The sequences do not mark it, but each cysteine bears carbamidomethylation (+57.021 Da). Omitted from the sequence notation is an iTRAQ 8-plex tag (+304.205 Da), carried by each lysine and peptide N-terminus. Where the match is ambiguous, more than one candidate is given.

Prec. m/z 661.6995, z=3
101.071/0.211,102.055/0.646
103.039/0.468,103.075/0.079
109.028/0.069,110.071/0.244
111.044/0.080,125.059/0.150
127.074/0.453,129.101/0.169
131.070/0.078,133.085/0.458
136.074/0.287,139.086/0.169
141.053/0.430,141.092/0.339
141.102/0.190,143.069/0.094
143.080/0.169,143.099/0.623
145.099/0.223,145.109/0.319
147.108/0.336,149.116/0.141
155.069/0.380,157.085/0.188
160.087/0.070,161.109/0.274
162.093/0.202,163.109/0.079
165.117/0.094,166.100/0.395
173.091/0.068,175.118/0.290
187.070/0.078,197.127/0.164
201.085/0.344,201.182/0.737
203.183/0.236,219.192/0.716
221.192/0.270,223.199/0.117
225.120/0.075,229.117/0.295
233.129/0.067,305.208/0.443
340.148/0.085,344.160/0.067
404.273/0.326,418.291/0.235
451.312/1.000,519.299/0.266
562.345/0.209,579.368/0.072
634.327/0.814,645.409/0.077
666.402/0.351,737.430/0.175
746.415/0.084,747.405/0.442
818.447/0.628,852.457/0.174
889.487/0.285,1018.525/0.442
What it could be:
#1 VDDLAAELDASQK [confident]
Modifications: only the fixed ones; Theoretical neutral mass: 1982.0782 Da; Error: -0.7 ppm; Bonds covered: 12 of 12; Stretches of unproven order: none
Fragment assignments:
mz,ion
101.071,Imm-Q
102.055,Imm-E
305.208,tag ion
404.273,b1
451.312,y1
519.299,b2
562.345,y2-NH3
579.368,y2
634.327,b3
666.402,y3
737.430,y4
747.405,b4
818.447,b5
852.457,y5
889.487,b6
1018.525,b7

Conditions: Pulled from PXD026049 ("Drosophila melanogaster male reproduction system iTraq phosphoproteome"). Biological source: Drosophila melanogaster. Experimental condition: material: male reproductive system (testis, accessory gland, ejaculatory duct, ejaculatory bulb); extract: TiO2 phosphopeptide enrichment; mixed conditions: Wolbachia wMel-infected and uninfected males, 3 replicates each. The enzyme used for digestion was trypsin. Instrument: Q Exactive HF (fragmentation by HCD).